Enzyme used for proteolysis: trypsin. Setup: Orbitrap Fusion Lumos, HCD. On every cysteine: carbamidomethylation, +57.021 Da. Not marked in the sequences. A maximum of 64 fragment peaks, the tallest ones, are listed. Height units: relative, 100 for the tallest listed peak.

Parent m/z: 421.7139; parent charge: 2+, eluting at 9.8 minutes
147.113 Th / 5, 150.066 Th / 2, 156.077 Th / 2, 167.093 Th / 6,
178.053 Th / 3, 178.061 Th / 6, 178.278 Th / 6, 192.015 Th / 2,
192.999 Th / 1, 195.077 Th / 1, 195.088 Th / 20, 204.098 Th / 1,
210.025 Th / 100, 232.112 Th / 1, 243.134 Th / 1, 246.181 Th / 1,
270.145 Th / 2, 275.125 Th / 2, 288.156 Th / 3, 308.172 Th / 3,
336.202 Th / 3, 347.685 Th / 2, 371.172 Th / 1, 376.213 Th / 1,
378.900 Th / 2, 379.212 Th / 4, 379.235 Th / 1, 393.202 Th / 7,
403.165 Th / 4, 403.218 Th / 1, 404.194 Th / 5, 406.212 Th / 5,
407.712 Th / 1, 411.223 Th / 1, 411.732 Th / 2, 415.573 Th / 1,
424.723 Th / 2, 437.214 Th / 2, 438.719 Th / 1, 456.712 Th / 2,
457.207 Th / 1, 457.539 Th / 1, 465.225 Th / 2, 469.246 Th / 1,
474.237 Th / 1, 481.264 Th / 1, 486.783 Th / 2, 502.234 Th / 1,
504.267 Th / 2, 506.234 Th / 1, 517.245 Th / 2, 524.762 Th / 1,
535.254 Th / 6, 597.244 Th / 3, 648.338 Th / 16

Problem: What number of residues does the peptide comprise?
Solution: Its length is 7 residues.

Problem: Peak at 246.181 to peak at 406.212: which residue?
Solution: A difference of 160.031 is observed; it matches cysteine (C) with carbamidomethylation, residue mass 160.031.

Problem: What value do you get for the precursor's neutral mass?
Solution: (m/z − 1.00728) × 2 = 841.413 Da.

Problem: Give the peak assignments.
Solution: 147.11: y(1); 246.18: y(2); 406.21: y(3); 535.25: y(4); 648.34: y(5); 393.20: y(6)^2; 195.09: b(2); 308.17: b(3); 437.21: b(4); 597.24: b(5); 517.25: y(4)-H2O; 167.09: a(2); 403.17: int(LEC); 502.23: int(LECV)

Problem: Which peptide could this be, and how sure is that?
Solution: GHLECVK
Reliability: 99%

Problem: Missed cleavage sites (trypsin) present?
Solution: No site was missed.

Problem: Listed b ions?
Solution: b2, b3, b4 and b5.